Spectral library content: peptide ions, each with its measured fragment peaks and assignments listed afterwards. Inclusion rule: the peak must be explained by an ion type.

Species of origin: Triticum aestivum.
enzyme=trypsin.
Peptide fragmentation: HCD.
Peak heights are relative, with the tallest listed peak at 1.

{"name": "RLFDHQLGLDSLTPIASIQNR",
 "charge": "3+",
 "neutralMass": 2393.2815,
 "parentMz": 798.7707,
 "mz": [110.071, 120.081, 175.120, 183.150, 199.109, 211.146, 326.174, 399.208, 449.760, 455.750, 484.261, 532.289, 540.803, 598.317, 617.338, 632.826, 641.834, 669.347, 688.376, 801.464, 898.514, 910.488, 999.560],
 "RelativeIntensity": [0.16, 0.17, 0.18, 0.19, 0.12, 0.10, 0.16, 0.26, 0.10, 0.10, 0.29, 0.22, 0.08, 0.29, 0.15, 0.33, 0.27, 0.17, 0.32, 0.12, 1.00, 0.09, 0.23],
 "ion": ["H immonium", "F immonium", "y1", "int(PI-CO)", "int(TP)", "int(PI)", "b5-H2O^2", "b6^2", "y8^2", "b7^2", "b8^2", "b4", "b9^2", "b10^2", "y5", "b11-H2O^2", "b11^2", "b5", "y6", "y7", "y8", "b7", "y9"]}
How sure: 0.99

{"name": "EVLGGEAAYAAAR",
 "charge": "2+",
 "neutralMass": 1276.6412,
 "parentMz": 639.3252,
 "mz": [136.076, 143.082, 158.093, 171.113, 175.119, 187.072, 201.124, 211.108, 228.136, 229.118, 244.094, 258.109, 315.131, 317.193, 324.193, 357.178, 381.215, 388.232, 551.295, 622.334, 693.368, 822.413, 879.435, 936.455, 1049.538],
 "RelativeIntensity": [0.27, 0.05, 0.06, 0.11, 0.30, 0.07, 0.86, 0.10, 0.07, 0.44, 0.08, 0.05, 0.05, 0.08, 0.07, 0.05, 0.06, 0.12, 0.23, 0.27, 0.40, 0.10, 0.34, 1.00, 0.46],
 "ion": ["Y immonium", "int(AA)", "y1-NH3", "int(LG)", "y1", "int(GE)", "a2", "b2-H2O", "int(LGG)", "b2", "int(GGE)", "int(GEA)", "int(GGEA)", "y3", "b3-H2O", "int(LGGE)", "b4-H2O", "y4", "y5", "y6", "y7", "y8", "y9", "y10", "y11"]}
How sure: 0.99

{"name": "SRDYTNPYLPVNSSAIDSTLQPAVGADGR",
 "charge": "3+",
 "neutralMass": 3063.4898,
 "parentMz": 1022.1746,
 "mz": [136.076, 169.097, 169.134, 175.120, 197.129, 232.141, 261.124, 311.173, 398.205, 417.691, 426.721, 475.228, 556.271, 574.295, 645.337, 737.323, 742.386, 853.420, 870.443, 969.450, 983.523, 997.446, 1082.531, 1084.557, 1110.525, 1171.602, 1286.635, 1306.634, 1399.709],
 "RelativeIntensity": [0.07, 0.04, 0.08, 0.07, 0.06, 0.22, 0.05, 0.15, 0.06, 0.05, 0.05, 0.19, 0.08, 0.07, 0.07, 0.28, 1.00, 0.11, 0.24, 0.09, 0.15, 0.15, 0.26, 0.10, 0.87, 0.13, 0.19, 0.07, 0.11],
 "ion": ["Y immonium", "int(PA)", "int(PV-CO)", "y1", "int(PV)", "y2", "int(PY)", "int(PVN)", "int(PVNS)", "b7^2", "y9-H2O^2", "y5", "int(PVNSSA)", "y6", "y7", "b6", "y8", "y9-NH3", "y9", "a8", "y10", "b8", "a9", "y11", "b9", "y12", "y13", "b11", "y14"]}
How sure: 0.99

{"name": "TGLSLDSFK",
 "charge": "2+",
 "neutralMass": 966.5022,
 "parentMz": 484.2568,
 "mz": [120.081, 129.103, 130.087, 131.082, 143.118, 147.113, 159.077, 171.113, 173.129, 201.124, 203.067, 240.135, 254.151, 258.146, 272.162, 276.171, 294.182, 298.141, 316.150, 381.214, 403.184, 478.230, 496.241, 609.326, 678.346, 696.358, 791.433, 809.441, 848.457, 866.463],
 "RelativeIntensity": [0.21, 0.19, 0.11, 0.36, 0.14, 0.25, 0.56, 0.07, 0.16, 0.21, 0.04, 0.04, 0.04, 0.06, 0.06, 0.05, 0.24, 0.04, 0.14, 0.38, 0.08, 0.03, 0.25, 0.26, 0.06, 1.00, 0.03, 0.24, 0.04, 0.31],
 "ion": ["F immonium", "y1-H2O", "y1-NH3", "a2", "int(GL-CO)", "y1", "b2", "int(GL)", "int(LS-CO)", "int(LS)", "int(DS)", "int(GLS-H2O)", "b3-H2O", "int(GLS)", "b3", "y2-H2O", "y2", "int(SLD-H2O)", "int(SLD)", "y3", "int(SLDS)", "y4-H2O", "y4", "y5", "y6-H2O", "y6", "y7-H2O", "y7", "y8-H2O", "y8"]}
How sure: 0.99

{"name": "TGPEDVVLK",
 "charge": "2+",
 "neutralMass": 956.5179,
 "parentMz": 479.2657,
 "mz": [129.103, 130.086, 131.082, 147.113, 159.077, 260.197, 342.130, 359.266, 400.232, 441.197, 540.266, 573.365, 702.403, 799.458, 856.474],
 "RelativeIntensity": [0.70, 0.33, 0.27, 0.65, 0.27, 0.31, 0.18, 0.17, 1.00, 0.25, 0.19, 0.31, 0.46, 0.24, 0.18],
 "ion": ["y1-H2O", "y1-NH3", "a2", "y1", "b2", "y2", "int(PED)", "y3", "y7^2", "int(PEDV)", "int(PEDVV)", "y5", "y6", "y7", "y8"]}
How sure: 0.99